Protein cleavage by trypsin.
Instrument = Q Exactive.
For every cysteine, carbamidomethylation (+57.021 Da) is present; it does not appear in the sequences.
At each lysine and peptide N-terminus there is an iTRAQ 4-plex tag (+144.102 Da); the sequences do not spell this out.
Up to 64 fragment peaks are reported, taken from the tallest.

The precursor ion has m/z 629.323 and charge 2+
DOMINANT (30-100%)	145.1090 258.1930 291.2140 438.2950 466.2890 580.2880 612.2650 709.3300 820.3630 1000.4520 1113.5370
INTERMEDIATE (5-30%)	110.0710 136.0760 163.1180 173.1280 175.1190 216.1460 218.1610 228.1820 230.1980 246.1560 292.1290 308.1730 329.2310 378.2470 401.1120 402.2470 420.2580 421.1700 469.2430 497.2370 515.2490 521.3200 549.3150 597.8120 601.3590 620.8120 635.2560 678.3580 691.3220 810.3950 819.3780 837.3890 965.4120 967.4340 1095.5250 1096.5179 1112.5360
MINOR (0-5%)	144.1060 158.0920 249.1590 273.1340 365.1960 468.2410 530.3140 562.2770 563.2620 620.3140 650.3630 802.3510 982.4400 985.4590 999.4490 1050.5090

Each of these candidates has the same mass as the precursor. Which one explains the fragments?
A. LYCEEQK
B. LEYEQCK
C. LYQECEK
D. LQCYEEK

C, LYQECEK. Counting the matched b and y ions gives 5 for A, 4 for B, 10 for C and 5 for D.

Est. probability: 99%
Peak labels:
- 136.08: Imm-Y
- 145.11: whole tag
- 230.20: a1
- 258.19: b1
- 291.21: y1
- 292.13: internal YQ
- 402.25: y2-H2O
- 420.26: y2
- 421.17: internal YQE
- 521.32: a3
- 549.32: b3
- 562.28: y3-H2O
- 563.26: y3-NH3
- 580.29: y3
- 620.31: p-H2O(2+)
- 620.81: p-NH3(2+)
- 650.36: a4
- 678.36: b4
- 691.32: y4-H2O
- 709.33: y4
- 819.38: y5-H2O
- 837.39: y5
- 967.43: b6
- 982.44: y6-H2O
- 1000.45: y6